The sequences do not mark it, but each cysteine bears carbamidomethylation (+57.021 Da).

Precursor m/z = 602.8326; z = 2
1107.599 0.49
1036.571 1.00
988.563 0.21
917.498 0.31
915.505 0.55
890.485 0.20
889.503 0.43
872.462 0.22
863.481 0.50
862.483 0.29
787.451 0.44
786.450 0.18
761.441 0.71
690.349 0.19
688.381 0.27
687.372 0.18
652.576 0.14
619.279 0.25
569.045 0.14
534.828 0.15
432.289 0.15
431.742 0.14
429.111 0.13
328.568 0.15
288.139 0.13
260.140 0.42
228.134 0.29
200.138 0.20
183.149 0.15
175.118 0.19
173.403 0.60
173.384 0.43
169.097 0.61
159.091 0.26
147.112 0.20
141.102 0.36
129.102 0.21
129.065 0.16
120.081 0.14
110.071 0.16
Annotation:
y1 +K: 147.112
y4 +TAL: 432.289
y7 +SEI: 761.441
y8 +Q: 889.503
y9 +F: 1036.571
y10 +A: 1107.599
b2 +PA: 169.097
y1-H2O: 129.102
y8-NH3: 872.462
a2: 141.102
immonium F: 120.081
Proposed peptide: PAFQSEITALK (prob. 0.99)
Modifications: none
Bonds covered: 6 of 10
Protein match: ATP-dependent zinc metalloprotease FtsH (ftsH1, A0A0D8FZ00)
Residues: 118-128
Protein's organism: Ferrimicrobium acidiphilum
Specificity: one end was not made by the enzyme

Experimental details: Sample source (organism): Ferrimicrobium acidiphilum DSM 19497. The sample: run type: fraction series; strain: DSM 19497; material: cells; fraction: basic reverse phase fraction 09. Cleaved with trypsin. Fragmentation by HCD; spectra measured on Orbitrap Fusion.